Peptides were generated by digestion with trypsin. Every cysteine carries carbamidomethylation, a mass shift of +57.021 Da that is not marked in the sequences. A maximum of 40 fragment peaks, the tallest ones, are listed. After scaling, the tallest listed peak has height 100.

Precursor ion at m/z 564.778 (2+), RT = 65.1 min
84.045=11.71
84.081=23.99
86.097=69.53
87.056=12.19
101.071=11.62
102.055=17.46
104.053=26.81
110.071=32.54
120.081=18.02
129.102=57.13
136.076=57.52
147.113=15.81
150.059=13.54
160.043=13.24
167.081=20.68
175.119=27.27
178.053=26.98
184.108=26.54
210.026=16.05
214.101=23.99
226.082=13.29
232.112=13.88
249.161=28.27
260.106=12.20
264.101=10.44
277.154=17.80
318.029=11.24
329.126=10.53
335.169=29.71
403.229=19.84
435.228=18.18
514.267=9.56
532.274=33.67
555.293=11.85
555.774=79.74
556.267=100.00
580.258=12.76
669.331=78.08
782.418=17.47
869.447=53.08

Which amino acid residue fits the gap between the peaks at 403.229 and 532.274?
Here the gap is 129.045, a match for glutamate (E) with its residue mass of 129.043.

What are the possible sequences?
* QMSIHEVER, almost certain

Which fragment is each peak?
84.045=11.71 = Imm-E-H2O
84.081=23.99 = ?
86.097=69.53 = Imm-L/I
87.056=12.19 = ?
101.071=11.62 = a1+
102.055=17.46 = Imm-E
104.053=26.81 = Imm-M
110.071=32.54 = Imm-H
120.081=18.02 = ?
129.102=57.13 = ?
136.076=57.52 = ?
147.113=15.81 = ?
150.059=13.54 = ?
160.043=13.24 = ?
167.081=20.68 = ?
175.119=27.27 = y1+
178.053=26.98 = ?
184.108=26.54 = ?
210.026=16.05 = ?
214.101=23.99 = ?
226.082=13.29 = ?
232.112=13.88 = a2+
249.161=28.27 = ?
260.106=12.20 = b2+
264.101=10.44 = ?
277.154=17.80 = ?
318.029=11.24 = ?
329.126=10.53 = b3-H2O+
335.169=29.71 = y5++
403.229=19.84 = y3+
435.228=18.18 = y7++
514.267=9.56 = y4-H2O+
532.274=33.67 = y4+
555.293=11.85 = ?
555.774=79.74 = parent-H2O++
556.267=100.00 = parent-NH3++
580.258=12.76 = b5-NH3+
669.331=78.08 = y5+
782.418=17.47 = y6+
869.447=53.08 = y7+

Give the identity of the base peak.
At m/z 556.267: parent-NH3++, corresponding to the whole peptide after loss of ammonia.